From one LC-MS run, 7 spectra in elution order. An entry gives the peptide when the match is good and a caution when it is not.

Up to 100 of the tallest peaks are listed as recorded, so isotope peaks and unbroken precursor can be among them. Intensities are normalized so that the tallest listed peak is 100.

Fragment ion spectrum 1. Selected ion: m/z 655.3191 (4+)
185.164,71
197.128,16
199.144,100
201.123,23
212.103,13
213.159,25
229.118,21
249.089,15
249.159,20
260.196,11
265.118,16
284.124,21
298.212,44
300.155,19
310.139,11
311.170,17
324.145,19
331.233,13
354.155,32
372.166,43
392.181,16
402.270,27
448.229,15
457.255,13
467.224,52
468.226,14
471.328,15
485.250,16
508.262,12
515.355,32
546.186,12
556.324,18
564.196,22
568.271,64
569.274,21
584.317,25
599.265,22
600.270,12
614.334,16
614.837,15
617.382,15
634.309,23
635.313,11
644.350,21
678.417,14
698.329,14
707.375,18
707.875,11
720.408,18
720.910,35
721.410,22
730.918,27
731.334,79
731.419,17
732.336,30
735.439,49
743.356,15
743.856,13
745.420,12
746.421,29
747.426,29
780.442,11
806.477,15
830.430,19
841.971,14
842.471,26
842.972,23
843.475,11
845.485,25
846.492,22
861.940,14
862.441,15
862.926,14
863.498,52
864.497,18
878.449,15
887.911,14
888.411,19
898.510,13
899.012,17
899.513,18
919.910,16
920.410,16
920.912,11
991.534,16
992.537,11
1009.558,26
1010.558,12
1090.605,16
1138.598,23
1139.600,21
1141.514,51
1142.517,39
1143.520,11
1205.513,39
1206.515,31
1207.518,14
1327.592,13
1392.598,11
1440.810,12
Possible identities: no reliable match

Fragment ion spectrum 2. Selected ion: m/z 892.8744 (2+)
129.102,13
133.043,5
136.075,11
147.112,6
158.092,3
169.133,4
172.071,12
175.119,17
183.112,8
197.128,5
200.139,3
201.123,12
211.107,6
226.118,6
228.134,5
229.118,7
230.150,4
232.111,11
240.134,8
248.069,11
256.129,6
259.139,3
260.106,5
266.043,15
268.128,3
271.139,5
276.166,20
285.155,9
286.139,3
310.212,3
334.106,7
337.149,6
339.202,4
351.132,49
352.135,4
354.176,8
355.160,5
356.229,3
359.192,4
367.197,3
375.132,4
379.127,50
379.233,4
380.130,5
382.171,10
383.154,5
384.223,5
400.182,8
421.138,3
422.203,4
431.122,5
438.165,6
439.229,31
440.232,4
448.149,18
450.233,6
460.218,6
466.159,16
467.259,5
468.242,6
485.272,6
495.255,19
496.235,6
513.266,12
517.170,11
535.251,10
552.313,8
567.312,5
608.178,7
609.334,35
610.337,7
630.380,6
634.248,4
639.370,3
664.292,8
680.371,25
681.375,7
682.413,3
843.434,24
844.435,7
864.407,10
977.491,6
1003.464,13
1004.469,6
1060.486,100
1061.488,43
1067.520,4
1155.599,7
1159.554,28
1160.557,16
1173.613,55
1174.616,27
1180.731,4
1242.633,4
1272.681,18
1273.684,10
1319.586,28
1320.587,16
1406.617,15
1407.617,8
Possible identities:
  C(triox)NLSC(cam)VGC(cam)YAGLYTR [0.85]
  something unlisted [0.15]
Share of listed intensity explained: 62%
Order not shown by the fragments: C1-N2
Annotation: imm. C(cam) at 133.043, imm. Y at 136.075, y1-NH3 at 158.092, y1 at 175.119, int(LS-H2O) at 183.112, int(NL-CO) at 200.139, int(LS) at 201.123, int(NL) at 228.134, int(C(cam)V-CO) at 232.111, int(SC(cam)) at 248.069, y2-NH3 at 259.139, int(C(cam)V) at 260.106, b2 at 266.043, y2 at 276.166, a3 at 351.132, a3 iso1 at 352.135, b3 at 379.127, b3 iso1 at 380.130, y3-NH3 at 422.203, a4 at 438.165, y3 at 439.229, y3 iso1 at 440.232, b4-H2O at 448.149, int(LSC(cam)V) at 460.218, b4 at 466.159, y4 at 552.313, b5-H2O at 608.178, y5 at 609.334, y5 iso1 at 610.337, y6 at 680.371, y6 iso1 at 681.375, y7 at 843.434, y7 iso1 at 844.435, y8 at 1003.464, y8 iso1 at 1004.469, y9 at 1060.486, y9 iso1 at 1061.488, y10 at 1159.554, y10 iso1 at 1160.557, y11 at 1319.586, y11 iso1 at 1320.587, y12 at 1406.617, y12 iso1 at 1407.617

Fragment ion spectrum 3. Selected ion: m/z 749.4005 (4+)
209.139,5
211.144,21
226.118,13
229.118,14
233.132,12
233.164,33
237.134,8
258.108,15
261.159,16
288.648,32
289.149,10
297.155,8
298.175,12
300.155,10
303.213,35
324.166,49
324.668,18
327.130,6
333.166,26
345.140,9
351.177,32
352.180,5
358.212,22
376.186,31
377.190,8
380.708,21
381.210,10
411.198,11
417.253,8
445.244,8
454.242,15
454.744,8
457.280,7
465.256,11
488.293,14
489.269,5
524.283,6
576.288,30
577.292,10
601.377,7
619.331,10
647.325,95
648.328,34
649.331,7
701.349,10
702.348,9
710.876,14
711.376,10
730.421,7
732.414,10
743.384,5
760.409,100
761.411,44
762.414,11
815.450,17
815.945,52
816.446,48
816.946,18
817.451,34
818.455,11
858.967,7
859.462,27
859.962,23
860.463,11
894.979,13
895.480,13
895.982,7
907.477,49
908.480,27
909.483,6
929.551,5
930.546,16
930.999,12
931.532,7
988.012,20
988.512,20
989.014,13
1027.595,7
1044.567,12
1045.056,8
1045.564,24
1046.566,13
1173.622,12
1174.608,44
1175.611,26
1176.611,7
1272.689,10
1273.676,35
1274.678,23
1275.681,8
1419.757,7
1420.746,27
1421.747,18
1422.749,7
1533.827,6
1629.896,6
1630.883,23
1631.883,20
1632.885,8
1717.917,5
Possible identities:
  HVNPQAIFIDAASPLFVEDISQ(deam)IANKR [0.98]
Share of listed intensity explained: 91%
Order not shown by the fragments: H1-V2, P4-Q5, D10-A11, I20-S21, K26-R27
Annotation: a2 at 209.139, int(PL) at 211.144, int(PQ) at 226.118, int(ID) at 229.118, int(IF-CO) at 233.164, b2 at 237.134, int(DAA) at 258.108, int(IF) at 261.159, b5++ at 288.648, b5++ iso1 at 289.149, int(PQA) at 297.155, int(SPL) at 298.175, int(IDA) at 300.155, y2 at 303.213, b6++ at 324.166, b6++ iso1 at 324.668, b3-H2O at 333.166, int(DAAS) at 345.140, b3 at 351.177, b3 iso1 at 352.180, int(PLF) at 358.212, int(FID) at 376.186, int(FID) iso1 at 377.190, b7++ at 380.708, b7++ iso1 at 381.210, int(NPQA) at 411.198, y3 at 417.253, b8-H2O++ at 445.244, b8++ at 454.242, b8++ iso1 at 454.744, int(PLFV) at 457.280, y4 at 488.293, int(IFID) at 489.269, b5 at 576.288, b5 iso1 at 577.292, y5 at 601.377, a6 at 619.331, b6 at 647.325, b6 iso1 at 648.328, b6 iso2 at 649.331, int(PLFVED) at 701.349, int(PLFVED) iso1 at 702.348, y12++ at 710.876, y12++ iso1 at 711.376, y6 at 730.421, a7 at 732.414, b7-NH3 at 743.384, b7 at 760.409, b7 iso1 at 761.411, b7 iso2 at 762.414, y14++ at 815.945, y14++ iso1 at 816.446, y14++ iso2 at 816.946, y14++ iso3 at 817.451, y15++ at 859.462, y15++ iso1 at 859.962, y15++ iso2 at 860.463, y16++ at 894.979, y16++ iso1 at 895.480, y16++ iso2 at 895.982, b8 at 907.477, b8 iso1 at 908.480, b8 iso2 at 909.483, y8 at 930.546, y18++ at 988.012, y18++ iso1 at 988.512, y18++ iso2 at 989.014, y9 at 1045.564, y9 iso1 at 1046.566, y10 at 1174.608, y10 iso1 at 1175.611, y10 iso2 at 1176.611, y11 at 1273.676, y11 iso1 at 1274.678, y11 iso2 at 1275.681, y12 at 1420.746, y12 iso1 at 1421.747, y12 iso2 at 1422.749, y13 at 1533.827, y14 at 1630.883, y14 iso1 at 1631.883, y14 iso2 at 1632.885, y15 at 1717.917

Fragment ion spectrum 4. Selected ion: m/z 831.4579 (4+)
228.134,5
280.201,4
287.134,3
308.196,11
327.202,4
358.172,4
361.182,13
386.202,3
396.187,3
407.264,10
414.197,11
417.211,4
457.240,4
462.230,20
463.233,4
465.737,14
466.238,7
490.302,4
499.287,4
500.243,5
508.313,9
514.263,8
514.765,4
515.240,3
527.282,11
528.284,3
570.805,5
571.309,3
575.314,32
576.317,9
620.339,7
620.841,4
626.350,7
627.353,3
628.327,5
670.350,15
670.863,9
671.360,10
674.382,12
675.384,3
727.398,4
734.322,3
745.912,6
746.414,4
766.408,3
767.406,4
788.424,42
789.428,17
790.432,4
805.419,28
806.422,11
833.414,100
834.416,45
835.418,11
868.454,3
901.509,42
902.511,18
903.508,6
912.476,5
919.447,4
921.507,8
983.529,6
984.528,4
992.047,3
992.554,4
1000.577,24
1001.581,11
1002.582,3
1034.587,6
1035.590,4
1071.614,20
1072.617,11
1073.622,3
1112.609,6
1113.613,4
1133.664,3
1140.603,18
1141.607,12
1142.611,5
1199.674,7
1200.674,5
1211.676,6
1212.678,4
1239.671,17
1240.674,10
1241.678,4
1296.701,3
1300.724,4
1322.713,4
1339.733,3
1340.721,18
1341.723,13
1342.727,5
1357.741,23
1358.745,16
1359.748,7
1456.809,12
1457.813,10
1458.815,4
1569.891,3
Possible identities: none found

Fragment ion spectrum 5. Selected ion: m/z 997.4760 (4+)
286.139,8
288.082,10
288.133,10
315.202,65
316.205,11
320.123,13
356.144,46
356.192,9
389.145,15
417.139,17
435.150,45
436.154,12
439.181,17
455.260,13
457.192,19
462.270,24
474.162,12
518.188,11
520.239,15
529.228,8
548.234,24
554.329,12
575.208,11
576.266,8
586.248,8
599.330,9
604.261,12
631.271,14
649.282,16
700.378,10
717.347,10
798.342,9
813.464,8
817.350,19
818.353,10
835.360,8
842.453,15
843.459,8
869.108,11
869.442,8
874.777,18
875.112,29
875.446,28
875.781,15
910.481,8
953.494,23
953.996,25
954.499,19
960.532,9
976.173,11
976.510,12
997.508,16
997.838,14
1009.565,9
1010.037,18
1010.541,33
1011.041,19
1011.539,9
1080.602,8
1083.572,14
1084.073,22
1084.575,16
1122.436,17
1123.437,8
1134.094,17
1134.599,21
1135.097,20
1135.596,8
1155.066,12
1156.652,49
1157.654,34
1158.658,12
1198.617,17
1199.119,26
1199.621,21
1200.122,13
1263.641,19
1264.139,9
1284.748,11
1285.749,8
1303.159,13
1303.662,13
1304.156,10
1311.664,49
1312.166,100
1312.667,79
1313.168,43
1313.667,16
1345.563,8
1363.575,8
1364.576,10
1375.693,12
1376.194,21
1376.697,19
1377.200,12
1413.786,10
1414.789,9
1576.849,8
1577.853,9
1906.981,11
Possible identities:
  N(deam)GFDITWGDDLGAPEETFLSNQYEKPVFLTHFPAK selected as M+2 [0.90]
Share of listed intensity explained: 83%
Order not shown by the fragments: N1-F3, G8-D10, G12-A13, P14-E15, S20-Q22, P26-V27, P33-K35
Annotation: int(DLG) at 286.139, int(GDD) at 288.082, int(TW) at 288.133, y3 at 315.202, y3 iso1 at 316.205, b3 at 320.123, int(PEE) at 356.144, b4-H2O at 417.139, b4 at 435.150, b4 iso1 at 436.154, int(PEET) at 457.192, y4 at 462.270, int(WGDD) at 474.162, a5 at 520.239, b5 at 548.234, y5 at 599.330, int(PEETF) at 604.261, b6-H2O at 631.271, b6 at 649.282, y6 at 700.378, int(PEETFL) at 717.347, y7 at 813.464, b7-H2O at 817.350, b7-H2O iso1 at 818.353, b7 at 835.360, y22+++ at 874.777, y22+++ iso1 at 875.112, y22+++ iso2 at 875.446, y22+++ iso3 at 875.781, y16++ at 953.494, y16++ iso1 at 953.996, y16++ iso2 at 954.499, y8 at 960.532, y17++ at 1010.037, y17++ iso1 at 1010.541, y17++ iso2 at 1011.041, y17++ iso3 at 1011.539, y18++ at 1083.572, y18++ iso1 at 1084.073, y18++ iso2 at 1084.575, b10 at 1122.436, b10 iso1 at 1123.437, y19++ at 1134.094, y19++ iso1 at 1134.599, y19++ iso2 at 1135.097, y19++ iso3 at 1135.596, y10 at 1156.652, y10 iso1 at 1157.654, y10 iso2 at 1158.658, y20++ at 1198.617, y20++ iso1 at 1199.119, y20++ iso2 at 1199.621, y20++ iso3 at 1200.122, y11 at 1284.748, y11 iso1 at 1285.749, y22-NH3++ at 1303.159, y22-NH3++ iso1 at 1303.662, y22-NH3++ iso2 at 1304.156, y22++ at 1311.664, y22++ iso1 at 1312.166, y22++ iso2 at 1312.667, y22++ iso3 at 1313.168, b13-H2O at 1345.563, b13 at 1363.575, b13 iso1 at 1364.576, y24++ at 1375.693, y24++ iso1 at 1376.194, y24++ iso2 at 1376.697, y24++ iso3 at 1377.200, y12 at 1413.786, y12 iso1 at 1414.789, y13 at 1576.849, y13 iso1 at 1577.853

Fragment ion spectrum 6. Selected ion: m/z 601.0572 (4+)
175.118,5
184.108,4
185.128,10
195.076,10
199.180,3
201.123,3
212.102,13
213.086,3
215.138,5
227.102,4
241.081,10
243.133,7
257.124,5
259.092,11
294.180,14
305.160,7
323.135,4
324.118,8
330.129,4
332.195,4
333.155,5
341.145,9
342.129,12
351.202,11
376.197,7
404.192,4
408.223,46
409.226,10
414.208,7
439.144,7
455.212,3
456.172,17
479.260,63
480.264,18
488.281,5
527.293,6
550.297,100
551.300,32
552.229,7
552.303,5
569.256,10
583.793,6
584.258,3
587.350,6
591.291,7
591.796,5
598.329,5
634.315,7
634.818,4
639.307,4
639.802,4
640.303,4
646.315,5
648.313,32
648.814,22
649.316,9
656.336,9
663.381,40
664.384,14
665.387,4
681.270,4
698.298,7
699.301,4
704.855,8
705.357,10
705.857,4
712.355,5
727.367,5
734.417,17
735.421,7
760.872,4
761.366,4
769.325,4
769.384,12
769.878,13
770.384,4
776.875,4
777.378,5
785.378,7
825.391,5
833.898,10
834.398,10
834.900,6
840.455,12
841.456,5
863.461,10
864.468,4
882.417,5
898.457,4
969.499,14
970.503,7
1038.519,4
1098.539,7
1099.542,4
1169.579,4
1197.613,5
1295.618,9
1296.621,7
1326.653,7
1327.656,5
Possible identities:
  NPEDLEAIRQELEEALAAGGFK selected as M+1 [0.99]
Share of listed intensity explained: 78%
Order not shown by the fragments: N1-P2, A7-I8, F21-K22
Annotation: a2 at 184.108, int(AI) at 185.128, b2-NH3 at 195.076, b2 at 212.102, int(LE-CO) at 215.138, int(PE) at 227.102, int(EE-H2O) at 241.081, int(LE) at 243.133, int(AAGG) at 257.124, int(EE) at 259.092, y2 at 294.180, b3-H2O at 323.135, b3-NH3 at 324.118, int(EEA) at 330.129, y7++ at 332.195, int(AGGF) at 333.155, b3 at 341.145, int(PED) at 342.129, y3 at 351.202, y4 at 408.223, y4 iso1 at 409.226, int(RQE) at 414.208, b4-NH3 at 439.144, int(PEDL) at 455.212, b4 at 456.172, y5 at 479.260, y5 iso1 at 480.264, int(IRQE) at 527.293, y6 at 550.297, y6 iso1 at 551.300, b5-NH3 at 552.229, y6 iso2 at 552.303, b5 at 569.256, b10++ at 583.793, int(PEDLE) at 584.258, b11-H2O++ at 639.307, b11++ at 648.313, b11++ iso1 at 648.814, b11++ iso2 at 649.316, y7 at 663.381, y7 iso1 at 664.384, y7 iso2 at 665.387, b6-NH3 at 681.270, b6 at 698.298, b6 iso1 at 699.301, b12++ at 704.855, b12++ iso1 at 705.357, b12++ iso2 at 705.857, y8 at 734.417, y8 iso1 at 735.421, b13++ at 769.384, b14-NH3++ at 825.391, b14++ at 833.898, b14++ iso1 at 834.398, b14++ iso2 at 834.900, y9 at 863.461, y9 iso1 at 864.468, b8 at 882.417, b9 at 1038.519, b11 at 1295.618, b11 iso1 at 1296.621

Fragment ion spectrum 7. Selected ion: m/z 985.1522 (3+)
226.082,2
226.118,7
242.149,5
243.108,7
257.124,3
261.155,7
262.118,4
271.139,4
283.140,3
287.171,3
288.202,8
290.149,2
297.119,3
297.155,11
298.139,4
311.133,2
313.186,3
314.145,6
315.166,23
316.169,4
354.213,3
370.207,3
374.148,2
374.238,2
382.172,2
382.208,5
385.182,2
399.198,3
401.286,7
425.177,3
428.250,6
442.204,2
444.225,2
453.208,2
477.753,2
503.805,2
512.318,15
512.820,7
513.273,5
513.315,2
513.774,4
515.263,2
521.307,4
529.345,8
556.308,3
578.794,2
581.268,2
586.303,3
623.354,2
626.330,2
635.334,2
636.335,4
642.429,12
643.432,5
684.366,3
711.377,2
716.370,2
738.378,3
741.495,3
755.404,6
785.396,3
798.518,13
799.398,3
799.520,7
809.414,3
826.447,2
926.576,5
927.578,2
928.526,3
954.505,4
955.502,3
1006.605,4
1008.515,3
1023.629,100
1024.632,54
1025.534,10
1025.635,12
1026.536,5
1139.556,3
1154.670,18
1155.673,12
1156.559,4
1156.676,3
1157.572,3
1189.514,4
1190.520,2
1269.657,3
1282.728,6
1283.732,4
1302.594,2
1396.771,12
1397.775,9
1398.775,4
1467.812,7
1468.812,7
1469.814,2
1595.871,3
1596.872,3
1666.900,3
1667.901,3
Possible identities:
  IAFAANQLVFN(deam)ISNFIDM(ox)QYDFINK [0.45]
  IAFAANQLVFNISN(deam)FIDM(ox)QYDFINK [0.40]
  IAFAANQLVFNISNFIDM(ox)QYDFINK selected as M+1 [0.05]
A deamidated peptide is hard to tell from a heavier isotope of the unmodified one.
Annotation, assuming the first: y2 at 261.155, y3 at 374.238, y4 at 521.307, y5 at 636.335, b7 at 716.370, y6 at 799.398, b9 at 928.526, y9 at 1189.514, y9 iso1 at 1190.520, y10 at 1302.594

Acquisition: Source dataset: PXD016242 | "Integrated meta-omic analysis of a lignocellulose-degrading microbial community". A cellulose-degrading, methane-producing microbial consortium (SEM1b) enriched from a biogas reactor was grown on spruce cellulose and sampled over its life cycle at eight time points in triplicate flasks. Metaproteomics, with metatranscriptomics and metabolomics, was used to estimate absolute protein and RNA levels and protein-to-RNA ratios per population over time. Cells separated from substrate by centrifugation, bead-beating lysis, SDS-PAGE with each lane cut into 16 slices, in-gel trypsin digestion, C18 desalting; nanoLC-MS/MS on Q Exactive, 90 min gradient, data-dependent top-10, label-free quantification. Sample conditions: organism: SEM1b microbial consortium (Ruminiclostridium thermocellum, Coprothermobacter proteolyticus, Methanothermobacter thermautotrophicus and others); material: cells from culture; medium: spruce cellulose medium; time: 18 h. Cleaved with trypsin. Acquisition details: instrument Q Exactive, fragmentation HCD.